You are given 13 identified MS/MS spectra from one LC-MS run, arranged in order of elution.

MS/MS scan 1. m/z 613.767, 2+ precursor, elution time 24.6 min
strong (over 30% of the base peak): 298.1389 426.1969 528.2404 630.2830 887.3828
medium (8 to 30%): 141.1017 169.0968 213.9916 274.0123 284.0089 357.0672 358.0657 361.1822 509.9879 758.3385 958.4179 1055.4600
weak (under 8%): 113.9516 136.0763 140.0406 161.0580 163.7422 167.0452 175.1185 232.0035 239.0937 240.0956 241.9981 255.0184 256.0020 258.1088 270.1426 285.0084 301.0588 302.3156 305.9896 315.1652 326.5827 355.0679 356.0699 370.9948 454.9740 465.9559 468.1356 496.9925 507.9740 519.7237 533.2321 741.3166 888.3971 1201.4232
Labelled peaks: internal PA-CO at 141.1017, internal PA at 169.0968, y1+ at 175.1185, internal EQ-H2O at 240.0956, internal EQ at 258.1088, internal PAE at 298.1389, y3+ at 361.1822, internal PAEQ at 426.1969, y10-NH3++ at 519.7237, y10++ at 528.2404, y5+ at 533.2321, y6+ at 630.2830, y7-NH3+ at 741.3166, y7+ at 758.3385, y8+ at 887.3828, y9+ at 958.4179
Sequences that fit:
1) [Acetyl]-EPAEQPGDGER, near certain, 99%
Formula: C49H75N15O22

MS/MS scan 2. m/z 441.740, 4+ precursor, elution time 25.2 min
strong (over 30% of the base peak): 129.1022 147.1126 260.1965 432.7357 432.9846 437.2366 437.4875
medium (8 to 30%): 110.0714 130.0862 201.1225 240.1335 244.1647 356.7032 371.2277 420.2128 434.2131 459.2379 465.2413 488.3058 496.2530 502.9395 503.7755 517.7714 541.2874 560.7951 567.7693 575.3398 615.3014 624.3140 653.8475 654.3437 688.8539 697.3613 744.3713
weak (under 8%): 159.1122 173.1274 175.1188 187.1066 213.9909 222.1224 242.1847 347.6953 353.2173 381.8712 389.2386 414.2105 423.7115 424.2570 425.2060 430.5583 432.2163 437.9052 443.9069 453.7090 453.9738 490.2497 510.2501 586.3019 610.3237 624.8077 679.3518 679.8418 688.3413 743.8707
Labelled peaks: immonium H at 110.0714, y1-H2O+ at 129.1022, y1-NH3+ at 130.0862, y1+ at 147.1126, internal SV-CO at 159.1122, internal LS-CO at 173.1274, internal SV at 187.1066, internal LS at 201.1225, b2-H2O+ at 240.1335, y2-H2O+ at 242.1847, y2+ at 260.1965, y6-H2O++ at 347.6953, b3-H2O+ at 353.2173, y6++ at 356.7032, b3+ at 371.2277, y3+ at 389.2386, prec-H2O++++ at 437.2366, prec-NH3++++ at 437.4875, b12+++ at 459.2379, y12+++ at 465.2413, y4+ at 488.3058, y13+++ at 502.9395, b9-H2O++ at 517.7714, y9++ at 560.7951, y5+ at 575.3398, b10-H2O++ at 586.3019, y10++ at 610.3237, y11++ at 653.8475, y11++ iso1 at 654.3437, b12-H2O++ at 679.3518, b12-NH3++ at 679.8418, y12-NH3++ at 688.8539, y12++ at 697.3613, b13-H2O++ at 743.8707, b13-NH3++ at 744.3713
Sequences that fit:
1) EKLSSVDRHHSVEIK, near certain, 99%
Formula: C75H126N24O25 | Protein match: Scaffold attachment factor B2 (SAFB2, Q14151) | Organism: Homo sapiens

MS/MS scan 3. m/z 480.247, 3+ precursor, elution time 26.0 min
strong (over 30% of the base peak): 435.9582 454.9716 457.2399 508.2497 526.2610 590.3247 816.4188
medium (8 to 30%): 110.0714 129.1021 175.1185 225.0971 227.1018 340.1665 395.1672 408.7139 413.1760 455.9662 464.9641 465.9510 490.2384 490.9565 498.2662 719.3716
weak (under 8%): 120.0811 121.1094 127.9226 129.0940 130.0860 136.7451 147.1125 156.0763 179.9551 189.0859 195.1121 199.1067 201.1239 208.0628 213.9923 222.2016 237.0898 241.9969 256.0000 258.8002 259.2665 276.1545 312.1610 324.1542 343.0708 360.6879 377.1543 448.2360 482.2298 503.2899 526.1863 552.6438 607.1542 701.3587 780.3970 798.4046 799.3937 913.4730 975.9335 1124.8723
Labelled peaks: immonium H at 110.0714, y1+ at 175.1185, internal ST at 189.0859, internal PP at 195.1121, internal PE-CO at 199.1067, b2+ at 225.0971, internal PE at 227.1018, b6++ at 312.1610, internal PPE at 324.1542, b7++ at 360.6879, b4-H2O+ at 395.1672, y7++ at 408.7139, b4+ at 413.1760, y8-H2O++ at 448.2360, y8++ at 457.2399, a5+ at 498.2662, y4+ at 503.2899, b5-H2O+ at 508.2497, b5+ at 526.2610, y5+ at 590.3247, y6-H2O+ at 701.3587, y6+ at 719.3716, y7-H2O+ at 798.4046, y7-NH3+ at 799.3937, y7+ at 816.4188, y8+ at 913.4730
Sequences that fit:
1) HSSTLPPESTQVR, near certain, 99%
Formula: C60H99N19O22 | Protein match: Deoxyhypusine synthase (DHPS, P49366) | Organism: Homo sapiens

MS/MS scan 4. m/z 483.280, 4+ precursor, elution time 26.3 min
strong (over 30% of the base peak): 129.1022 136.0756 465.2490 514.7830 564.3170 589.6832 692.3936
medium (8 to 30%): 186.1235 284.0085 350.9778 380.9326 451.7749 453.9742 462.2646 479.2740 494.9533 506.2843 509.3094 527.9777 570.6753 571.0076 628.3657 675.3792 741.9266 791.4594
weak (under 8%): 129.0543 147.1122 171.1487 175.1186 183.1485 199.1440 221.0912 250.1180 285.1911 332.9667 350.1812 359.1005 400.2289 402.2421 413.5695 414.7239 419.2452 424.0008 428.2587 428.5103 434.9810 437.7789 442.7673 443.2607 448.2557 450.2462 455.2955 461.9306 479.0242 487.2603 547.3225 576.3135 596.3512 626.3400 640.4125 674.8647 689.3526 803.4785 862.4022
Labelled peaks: immonium Y at 136.0756, internal VV-CO at 171.1487, y1+ at 175.1186, internal GK at 186.1235, internal VV at 199.1440, b2+ at 221.0912, internal GKV at 285.1911, y4+ at 400.2289, b8++ at 402.2421, y8++ at 414.7239, y12+++ at 419.2452, y17++++ at 428.2587, y17++++ iso1 at 428.5103, b9-H2O++ at 442.7673, b9-NH3++ at 443.2607, b4+ at 448.2557, b9++ at 451.7749, y14+++ at 461.9306, y14+++ iso1 at 462.2646, y9++ at 465.2490, prec-NH3++++ at 479.0242, prec-NH3++++ iso1 at 479.2740, y5+ at 487.2603, y15+++ at 494.9533, y10++ at 514.7830, y16+++ at 527.9777, b5+ at 547.3225, y11++ at 564.3170, y17+++ at 570.6753, y17+++ iso1 at 571.0076, y18+++ at 589.6832, y6-NH3+ at 626.3400, y12++ at 628.3657, b7+ at 675.3792, y14++ at 692.3936, y15++ at 741.9266, y16++ at 791.4594, b8+ at 803.4785
Sequences that fit:
1) YGKVVGAKVVTNARSPGAR, near certain, 99%
Formula: C84H144N28O24

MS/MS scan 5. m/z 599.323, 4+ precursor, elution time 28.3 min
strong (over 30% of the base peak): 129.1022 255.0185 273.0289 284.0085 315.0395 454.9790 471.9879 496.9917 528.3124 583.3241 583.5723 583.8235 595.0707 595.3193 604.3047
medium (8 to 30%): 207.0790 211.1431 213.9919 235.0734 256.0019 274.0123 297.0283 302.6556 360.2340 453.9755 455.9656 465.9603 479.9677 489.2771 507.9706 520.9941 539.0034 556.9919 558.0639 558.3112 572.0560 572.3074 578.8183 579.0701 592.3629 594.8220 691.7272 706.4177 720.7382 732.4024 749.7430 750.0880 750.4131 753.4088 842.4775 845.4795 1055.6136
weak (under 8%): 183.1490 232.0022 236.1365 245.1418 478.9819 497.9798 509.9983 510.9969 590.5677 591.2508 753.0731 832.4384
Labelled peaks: a2+ at 207.0790, b2+ at 235.0734, y4-H2O++ at 236.1365, y4++ at 245.1418, y5++ at 302.6556, y3+ at 360.2340, y4+ at 489.2771, y9++ at 528.3124, y14+++ at 556.9919, prec-CH4SO++++ at 583.3241, prec-CH4SO++++ iso1 at 583.5723, prec-CH4SO++++ iso2 at 583.8235, y10++ at 592.3629, prec-H2O++++ at 594.8220, prec-NH3++++ at 595.0707, prec-NH3++++ iso1 at 595.3193, y5+ at 604.3047, y17+++ at 691.7272, y12++ at 706.4177, y18+++ at 720.7382, y6+ at 732.4024, y19+++ at 749.7430, y7+ at 845.4795, y9+ at 1055.6136
Sequences that fit:
1) M[Oxidation]SSFKEEKDIKPIIKDEKGR, near certain, 99%
Formula: C104H176N28O34S | Protein match: Scaffold attachment factor B2 (SAFB2, Q14151) | Organism: Homo sapiens

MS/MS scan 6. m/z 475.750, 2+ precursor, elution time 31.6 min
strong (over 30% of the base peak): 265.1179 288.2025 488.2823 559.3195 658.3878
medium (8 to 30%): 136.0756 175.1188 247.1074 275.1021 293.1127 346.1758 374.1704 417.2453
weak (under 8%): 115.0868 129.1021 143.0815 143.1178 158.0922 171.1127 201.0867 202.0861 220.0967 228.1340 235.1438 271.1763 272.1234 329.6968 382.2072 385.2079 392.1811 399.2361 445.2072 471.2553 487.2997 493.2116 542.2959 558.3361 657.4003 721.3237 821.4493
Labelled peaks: internal AA-CO at 115.0868, immonium Y at 136.0756, internal AA at 143.0815, internal VA-CO at 143.1178, y1-NH3+ at 158.0922, internal VA at 171.1127, y1+ at 175.1188, internal AQ[Deamidated] at 201.0867, a2+ at 265.1179, y2-NH3+ at 271.1763, internal AAQ[Deamidated] at 272.1234, b2-H2O+ at 275.1021, y2+ at 288.2025, b2+ at 293.1127, y6++ at 329.6968, b3-H2O+ at 374.1704, internal AAQ[Deamidated]L at 385.2079, b3+ at 392.1811, y3-H2O+ at 399.2361, y3+ at 417.2453, b4-H2O+ at 445.2072, y4-NH3+ at 471.2553, y4+ at 488.2823, y5-NH3+ at 542.2959, y5+ at 559.3195, y6+ at 658.3878, y7+ at 821.4493
Sequences that fit:
1) EYVAAQ[Deamidated]LR, near certain, 99%
Formula: C42H67N11O14 | Protein match: Scaffold attachment factor B2 (SAFB2, Q14151) | Organism: Homo sapiens

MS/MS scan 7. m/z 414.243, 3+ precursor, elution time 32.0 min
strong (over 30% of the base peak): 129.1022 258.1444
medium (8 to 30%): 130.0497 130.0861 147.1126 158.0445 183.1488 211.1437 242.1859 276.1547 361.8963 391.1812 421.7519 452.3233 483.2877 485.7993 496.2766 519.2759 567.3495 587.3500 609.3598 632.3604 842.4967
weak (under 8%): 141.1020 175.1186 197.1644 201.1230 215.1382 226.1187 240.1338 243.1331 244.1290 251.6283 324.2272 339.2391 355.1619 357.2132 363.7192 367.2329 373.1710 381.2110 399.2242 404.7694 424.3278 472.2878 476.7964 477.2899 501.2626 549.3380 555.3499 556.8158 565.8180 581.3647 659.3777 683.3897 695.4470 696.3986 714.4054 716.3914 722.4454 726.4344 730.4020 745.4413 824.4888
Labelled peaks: y1-H2O+ at 129.1022, a1+ at 130.0497, y1-NH3+ at 130.0861, y1+ at 147.1126, b1+ at 158.0445, internal PI-CO at 183.1488, internal PI at 211.1437, internal IK at 242.1859, a2+ at 243.1331, internal KD at 244.1290, y4-NH3++ at 251.6283, y2-H2O+ at 258.1444, y2+ at 276.1547, internal PII at 324.2272, internal IKP at 339.2391, internal IKD at 357.2132, y9+++ at 361.8963, y3-H2O+ at 373.1710, b3-H2O+ at 381.2110, y3+ at 391.1812, b3+ at 399.2242, y7++ at 421.7519, internal IKPI at 452.3233, y8-H2O++ at 476.7964, y8-NH3++ at 477.2899, b8++ at 483.2877, y8++ at 485.7993, b4+ at 496.2766, y4-H2O+ at 501.2626, y4+ at 519.2759, internal PIIKD at 567.3495, a5+ at 581.3647, b5+ at 609.3598, y5+ at 632.3604, b6+ at 722.4454, y6+ at 745.4413, y7-H2O+ at 824.4888, y7+ at 842.4967
Sequences that fit:
1) [Acetyl]-DIKPIIKDEK, near certain, 99%
Formula: C56H97N13O18 | Protein match: Scaffold attachment factor B2 (SAFB2, Q14151) | Organism: Homo sapiens

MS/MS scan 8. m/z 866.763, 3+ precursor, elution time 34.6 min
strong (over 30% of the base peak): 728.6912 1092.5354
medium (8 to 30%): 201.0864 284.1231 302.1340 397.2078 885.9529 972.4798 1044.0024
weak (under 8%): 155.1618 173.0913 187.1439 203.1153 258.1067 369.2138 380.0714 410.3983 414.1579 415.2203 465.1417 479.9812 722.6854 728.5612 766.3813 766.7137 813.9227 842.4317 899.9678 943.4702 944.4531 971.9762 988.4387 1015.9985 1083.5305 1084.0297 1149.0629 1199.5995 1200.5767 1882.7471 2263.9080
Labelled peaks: a2+ at 173.0913, b2+ at 201.0864, b3-H2O+ at 284.1231, b3+ at 302.1340, internal TLPG at 369.2138, b4-H2O+ at 397.2078, internal PGSGD at 414.1579, b4+ at 415.2203, y25+++ at 766.3813, y17++ at 813.9227, y18++ at 842.4317, y19++ at 885.9529, y20++ at 943.4702, y21++ at 971.9762, y23++ at 1044.0024, y24-H2O++ at 1083.5305, y24-NH3++ at 1084.0297, y24++ at 1092.5354, y25++ at 1149.0629, y26++ at 1199.5995
Sequences that fit:
1) AETLPGSGDSGPGTASLGPGVAETGTRR, very likely, 90%
Formula: C106H176N34O42 | Protein match: Scaffold attachment factor B2 (SAFB2, Q14151) | Organism: Homo sapiens

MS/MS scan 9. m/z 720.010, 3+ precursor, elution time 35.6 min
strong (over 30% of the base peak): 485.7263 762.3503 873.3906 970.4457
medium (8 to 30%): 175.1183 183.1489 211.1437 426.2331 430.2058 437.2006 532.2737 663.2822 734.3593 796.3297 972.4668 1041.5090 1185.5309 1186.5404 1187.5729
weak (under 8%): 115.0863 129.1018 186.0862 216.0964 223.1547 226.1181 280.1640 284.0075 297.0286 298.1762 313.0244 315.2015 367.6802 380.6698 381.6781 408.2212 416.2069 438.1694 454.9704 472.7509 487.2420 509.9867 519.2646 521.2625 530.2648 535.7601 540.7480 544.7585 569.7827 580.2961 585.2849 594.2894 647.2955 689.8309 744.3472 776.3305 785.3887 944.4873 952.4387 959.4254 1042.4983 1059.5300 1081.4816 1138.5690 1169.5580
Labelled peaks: y1+ at 175.1183, internal PL-CO at 183.1489, internal PL at 211.1437, a3+ at 216.0964, internal PQ at 226.1181, internal PLS-H2O at 280.1640, internal PLS at 298.1762, b8++ at 381.6781, internal PLSQ at 426.2331, b9++ at 430.2058, y7++ at 437.2006, b5+ at 438.1694, y8++ at 485.7263, b11-H2O++ at 521.2625, b11++ at 530.2648, y4+ at 532.2737, y9-H2O++ at 540.7480, b12-H2O++ at 585.2849, b12++ at 594.2894, y5+ at 647.2955, b7+ at 663.2822, y12-NH3++ at 689.8309, a8+ at 734.3593, b8-H2O+ at 744.3472, b8+ at 762.3503, y6+ at 776.3305, y7+ at 873.3906, y8-H2O+ at 952.4387, y8+ at 970.4457, b11-H2O+ at 1041.5090, b11-NH3+ at 1042.4983, b11+ at 1059.5300, y9-NH3+ at 1081.4816, b12-H2O+ at 1169.5580, y10+ at 1185.5309, y10+ iso1 at 1186.5404, b12+ at 1187.5729
Sequences that fit:
1) GGEHGPQVPLSQPPEDELDR picked at isotope +1, very likely, 90%
Formula: C91H141N27O34 | Protein match: Thyroid receptor-interacting protein 6 (TRIP6, Q15654) | Organism: Homo sapiens

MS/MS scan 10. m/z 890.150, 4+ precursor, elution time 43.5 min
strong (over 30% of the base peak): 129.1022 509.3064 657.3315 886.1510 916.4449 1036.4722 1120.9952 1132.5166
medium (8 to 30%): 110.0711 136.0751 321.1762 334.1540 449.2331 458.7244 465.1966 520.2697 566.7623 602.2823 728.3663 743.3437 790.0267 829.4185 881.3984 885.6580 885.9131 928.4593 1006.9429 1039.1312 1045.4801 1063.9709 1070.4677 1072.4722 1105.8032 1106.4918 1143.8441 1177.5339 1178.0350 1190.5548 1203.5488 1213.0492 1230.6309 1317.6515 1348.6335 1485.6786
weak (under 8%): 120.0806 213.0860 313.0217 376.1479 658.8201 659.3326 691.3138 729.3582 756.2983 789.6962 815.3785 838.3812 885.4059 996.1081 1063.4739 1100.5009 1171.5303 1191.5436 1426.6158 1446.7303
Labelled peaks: immonium H at 110.0711, immonium F at 120.0806, y1-H2O+ at 129.1022, y3+ at 321.1762, y4+ at 449.2331, y9++ at 458.7244, y5+ at 520.2697, y11++ at 566.7623, y12++ at 602.2823, y6+ at 657.3315, y13++ at 658.8201, y20+++ at 691.3138, y7+ at 728.3663, b13++ at 743.3437, y23+++ at 789.6962, y23+++ iso1 at 790.0267, b7+ at 815.3785, y8+ at 829.4185, prec-H2O++++ at 885.4059, prec-NH3++++ at 885.6580, prec-NH3++++ iso1 at 885.9131, y9+ at 916.4449, b8+ at 928.4593, y28+++ at 996.1081, b18++ at 1006.9429, y20++ at 1036.4722, y29+++ at 1039.1312, y10+ at 1045.4801, b19++ at 1063.4739, b19++ iso1 at 1063.9709, y31+++ at 1105.8032, b20++ at 1120.9952, y11+ at 1132.5166, b21++ at 1177.5339, b21++ iso1 at 1178.0350, b10+ at 1190.5548, y12+ at 1203.5488, b22++ at 1213.0492, b12+ at 1348.6335, b13+ at 1485.6786
Sequences that fit:
1) KLAEEEDLFDSAHPEEGDLDLASESTAHAQSSK picked at isotope +1, very likely, 90%
Formula: C149H230N40O61

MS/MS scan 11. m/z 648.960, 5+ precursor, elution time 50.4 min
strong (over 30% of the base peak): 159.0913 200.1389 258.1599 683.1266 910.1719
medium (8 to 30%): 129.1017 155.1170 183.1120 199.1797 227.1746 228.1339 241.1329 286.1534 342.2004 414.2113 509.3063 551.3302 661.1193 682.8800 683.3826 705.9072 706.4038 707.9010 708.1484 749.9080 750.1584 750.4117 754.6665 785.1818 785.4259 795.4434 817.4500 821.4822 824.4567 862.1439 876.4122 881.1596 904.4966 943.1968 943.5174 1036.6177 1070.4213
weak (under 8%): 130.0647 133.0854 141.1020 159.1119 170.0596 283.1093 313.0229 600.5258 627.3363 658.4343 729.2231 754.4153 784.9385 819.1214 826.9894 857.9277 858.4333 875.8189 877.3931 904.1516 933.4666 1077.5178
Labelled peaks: y1-H2O+ at 129.1017, immonium W at 159.0913, a2+ at 200.1389, b2+ at 228.1339, internal WV-CO at 258.1599, internal WV at 286.1534, b3+ at 414.2113, y15+++ at 551.3302, y7+ at 658.4343, y13++ at 705.9072, y13++ iso1 at 706.4038, y22+++ at 795.4434, y8+ at 821.4822, y23+++ at 824.4567, y24+++ at 862.1439, y25+++ at 881.1596, y26+++ at 910.1719, y27+++ at 943.1968, y10+ at 1036.6177
Sequences that fit:
1) NLWVSGLSSTTRATDLKNLFSKYGKVVGAK, very likely, 90%
Formula: C146H238N40O43 | Protein match: Scaffold attachment factor B2 (SAFB2, Q14151) | Organism: Homo sapiens

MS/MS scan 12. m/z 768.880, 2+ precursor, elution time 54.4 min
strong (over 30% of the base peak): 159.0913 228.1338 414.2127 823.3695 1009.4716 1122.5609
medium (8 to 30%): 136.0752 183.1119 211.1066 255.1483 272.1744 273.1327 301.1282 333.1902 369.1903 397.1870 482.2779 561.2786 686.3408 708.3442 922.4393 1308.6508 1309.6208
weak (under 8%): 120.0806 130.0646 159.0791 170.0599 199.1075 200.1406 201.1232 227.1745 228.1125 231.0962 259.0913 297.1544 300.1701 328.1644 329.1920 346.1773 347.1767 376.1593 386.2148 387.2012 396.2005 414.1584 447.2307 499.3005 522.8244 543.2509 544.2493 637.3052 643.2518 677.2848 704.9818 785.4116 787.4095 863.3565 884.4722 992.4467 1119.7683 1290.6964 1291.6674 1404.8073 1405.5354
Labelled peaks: immonium F at 120.0806, immonium W at 159.0913, internal LS-H2O at 183.1119, a2+ at 200.1406, internal LS at 201.1232, b2-NH3+ at 211.1066, b2+ at 228.1338, internal WL-CO at 272.1744, internal NW-CO at 273.1327, internal WL at 300.1701, internal NW at 301.1282, y2+ at 333.1902, internal WLS-H2O at 369.1903, internal FNN at 376.1593, a3+ at 386.2148, internal WLS at 387.2012, b3-H2O+ at 396.2005, b3-NH3+ at 397.1870, b3+ at 414.2127, y3+ at 447.2307, y4-NH3+ at 544.2493, y4+ at 561.2786, y5+ at 708.3442, y6+ at 823.3695, y7+ at 922.4393, y8-NH3+ at 992.4467, y8+ at 1009.4716, y9+ at 1122.5609, y10+ at 1308.6508
Sequences that fit:
1) LNWLSVDFNNWK picked at isotope +1, very likely, 90%
Formula: C73H102N18O19 | Protein match: Prostaglandin E synthase 3 (PTGES3, Q15185) | Organism: Homo sapiens

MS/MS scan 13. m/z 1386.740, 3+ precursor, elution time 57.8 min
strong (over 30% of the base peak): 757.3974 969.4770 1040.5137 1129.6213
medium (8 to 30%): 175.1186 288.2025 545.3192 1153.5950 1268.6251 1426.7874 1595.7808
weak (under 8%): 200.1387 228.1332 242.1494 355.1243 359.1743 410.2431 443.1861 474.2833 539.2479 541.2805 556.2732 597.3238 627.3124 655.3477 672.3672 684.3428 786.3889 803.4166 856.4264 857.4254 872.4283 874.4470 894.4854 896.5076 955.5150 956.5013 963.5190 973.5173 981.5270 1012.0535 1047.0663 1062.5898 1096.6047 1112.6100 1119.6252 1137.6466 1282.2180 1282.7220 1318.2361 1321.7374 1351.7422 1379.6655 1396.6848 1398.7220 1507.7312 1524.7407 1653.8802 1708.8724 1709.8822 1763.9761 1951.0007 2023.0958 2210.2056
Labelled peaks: y1+ at 175.1186, a2+ at 200.1387, b2+ at 228.1332, internal LQ at 242.1494, y2+ at 288.2025, b3+ at 359.1743, internal AQQD at 443.1861, y3+ at 474.2833, b5-H2O+ at 541.2805, y4+ at 545.3192, internal PESGLL at 597.3238, b6-NH3+ at 655.3477, b6+ at 672.3672, y6+ at 757.3974, b7-NH3+ at 786.3889, b7+ at 803.4166, b8-NH3+ at 857.4254, y7+ at 872.4283, b8+ at 874.4470, b18++ at 955.5150, b9-NH3+ at 956.5013, y8+ at 969.4770, b9+ at 973.5173, b19++ at 1012.0535, y9+ at 1040.5137, b20-NH3++ at 1047.0663, b10+ at 1129.6213, y10+ at 1153.5950, y11+ at 1268.6251, b24++ at 1282.2180, b24++ iso1 at 1282.7220, y12-NH3+ at 1379.6655, y12+ at 1396.6848, b13+ at 1426.7874, y13+ at 1524.7407, y14+ at 1595.7808, y15+ at 1708.8724, y15+ iso1 at 1709.8822, b19+ at 2023.0958
Sequences that fit:
1) NLMSLLMAVRPSLPESGLLSVLQIAQQDLAPDPDAWLR, near certain, 99%
Formula: C185H305N49O55S2 | Protein match: Fanconi anemia group E protein (FANCE, Q9HB96) | Organism: Homo sapiens

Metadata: The sample analysed here came from Homo sapiens. Protein cleavage by trypsin. Precursor fragmentation: HCD.